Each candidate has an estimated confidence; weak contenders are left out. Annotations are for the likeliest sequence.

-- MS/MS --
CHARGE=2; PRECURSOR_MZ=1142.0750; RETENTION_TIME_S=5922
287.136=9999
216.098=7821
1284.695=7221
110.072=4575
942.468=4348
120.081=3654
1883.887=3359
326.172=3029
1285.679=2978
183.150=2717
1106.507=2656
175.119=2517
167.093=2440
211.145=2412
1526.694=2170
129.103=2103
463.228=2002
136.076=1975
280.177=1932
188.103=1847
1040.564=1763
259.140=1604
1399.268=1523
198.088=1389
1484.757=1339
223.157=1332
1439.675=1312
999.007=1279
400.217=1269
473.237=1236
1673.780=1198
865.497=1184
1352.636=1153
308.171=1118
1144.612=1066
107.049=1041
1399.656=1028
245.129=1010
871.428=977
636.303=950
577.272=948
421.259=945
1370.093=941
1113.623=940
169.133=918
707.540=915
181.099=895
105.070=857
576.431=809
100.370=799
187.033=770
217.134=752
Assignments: 175.119 y1 +R, 1106.507 y9, 1352.636 y11 +FV, 1439.675 y12 +S, 1526.694 y13 +S, 1673.780 y14 +F, 942.468 y16^2+ +PI, 999.007 y17^2+ +L, 216.098 b2 +[+57.0215]-SA, 287.136 b3 +A, 400.217 b4 +L, 198.088 b2-H2O, 188.103 a2, 259.140 a3, 183.150 int. LP-CO, 211.145 int. LP, 120.081 imm F
Possible identities:
- [+57.0215]-SAALPIFSSFVSNWDEATKR [0.35]
- anything else [0.65]
Neutral mass: 2282.135 Da

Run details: The study's record names Escherichia coli and Homo sapiens. Experimental condition: strain: HEK-293; material: cells; method: Q Exactive, data-dependent HCD, unlabeled. Protein digestion was performed with trypsin. The spectra were recorded with HCD fragmentation.